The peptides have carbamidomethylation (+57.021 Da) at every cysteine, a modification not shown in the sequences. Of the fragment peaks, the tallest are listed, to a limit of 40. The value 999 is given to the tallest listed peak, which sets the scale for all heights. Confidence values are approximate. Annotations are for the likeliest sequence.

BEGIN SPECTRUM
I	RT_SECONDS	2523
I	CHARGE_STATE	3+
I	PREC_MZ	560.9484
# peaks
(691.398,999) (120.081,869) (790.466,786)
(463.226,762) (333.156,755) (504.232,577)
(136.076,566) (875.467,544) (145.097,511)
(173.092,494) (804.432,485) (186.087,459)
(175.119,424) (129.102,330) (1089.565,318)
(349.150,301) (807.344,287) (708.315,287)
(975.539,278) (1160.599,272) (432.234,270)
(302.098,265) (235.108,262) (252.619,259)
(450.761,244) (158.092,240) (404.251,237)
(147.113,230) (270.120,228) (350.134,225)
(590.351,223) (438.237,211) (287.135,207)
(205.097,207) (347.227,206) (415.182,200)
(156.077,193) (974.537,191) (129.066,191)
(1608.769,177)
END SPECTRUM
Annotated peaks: 175.119 y1 +R | 463.226 y4 +SNS | 804.432 y6 +K(gg)V | 875.467 y7 +A | 438.237 y7++ | 974.537 y8 +V | 1089.565 y9 +D | 1160.599 y10 +A | 173.092 b2 +AT | 287.135 b3 +N | 158.092 y1-NH3 | 145.097 a2 | 349.150 internal-NAY | 350.134 internal-YAD | 136.076 imm(Y)
Hits:
#1 ATNAYADVAK(gg)VSNSR	confident
Modifications: a diglycine remnant of ubiquitin on K10
Monoisotopic mass: 1679.8227 Da
Error: +0.4 ppm
Share of listed intensity explained: 39%
Cleavages seen: 9 of 14
Source protein: 60s ribosomal protein l4 l1 l2 (A0A0F7SLF2)

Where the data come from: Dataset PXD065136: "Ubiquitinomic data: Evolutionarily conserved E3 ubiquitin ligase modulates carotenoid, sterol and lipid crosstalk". The sample originates from Phaffia rhodozyma. Conditions of this sample: strain: CBS 6938; material: cells; time: 12 h culture; extract: K-ε-GG ubiquitin remnant peptide enrichment. The protein sample was treated with trypsin for digestion. Fragmentation: HCD; instrument: Q Exactive HF-X.